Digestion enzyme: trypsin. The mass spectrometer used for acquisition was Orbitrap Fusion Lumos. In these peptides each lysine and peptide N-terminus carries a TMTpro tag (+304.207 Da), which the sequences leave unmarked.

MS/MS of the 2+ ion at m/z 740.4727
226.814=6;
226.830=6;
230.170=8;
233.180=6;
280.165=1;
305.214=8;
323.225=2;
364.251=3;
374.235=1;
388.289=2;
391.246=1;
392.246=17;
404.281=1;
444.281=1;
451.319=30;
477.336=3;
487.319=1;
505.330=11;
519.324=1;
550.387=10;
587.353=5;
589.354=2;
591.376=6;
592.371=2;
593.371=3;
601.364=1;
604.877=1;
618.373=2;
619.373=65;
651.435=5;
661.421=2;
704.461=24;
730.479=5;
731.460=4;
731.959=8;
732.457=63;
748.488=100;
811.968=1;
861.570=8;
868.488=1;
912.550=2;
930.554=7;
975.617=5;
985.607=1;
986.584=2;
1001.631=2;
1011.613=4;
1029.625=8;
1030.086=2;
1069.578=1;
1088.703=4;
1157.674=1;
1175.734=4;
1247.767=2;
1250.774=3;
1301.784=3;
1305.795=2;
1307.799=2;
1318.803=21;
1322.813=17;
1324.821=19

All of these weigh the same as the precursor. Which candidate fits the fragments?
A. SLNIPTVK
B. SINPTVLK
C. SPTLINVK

Candidate A, SLNIPTVK.

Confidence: 0.99
Assignments: y1 at 451.319 | y2 at 550.387 | y3 at 651.435 | y4 at 748.488 | y5 at 861.570 | y6 at 975.617 | y7 at 1088.703 | b1 at 392.246 | b2 at 505.330 | b3 at 619.373 | b4 at 732.457 | b6 at 930.554 | b7 at 1029.625 | y4-H2O at 730.479 | b2-H2O at 487.319 | b3-H2O at 601.364 | b6-H2O at 912.550 | b7-H2O at 1011.613 | a1 at 364.251 | a2 at 477.336 | a3 at 591.376 | a4 at 704.461 | a7 at 1001.631 | prec-H2O 2+ at 731.460 | prec-NH3 2+ at 731.959 | whole tag at 305.214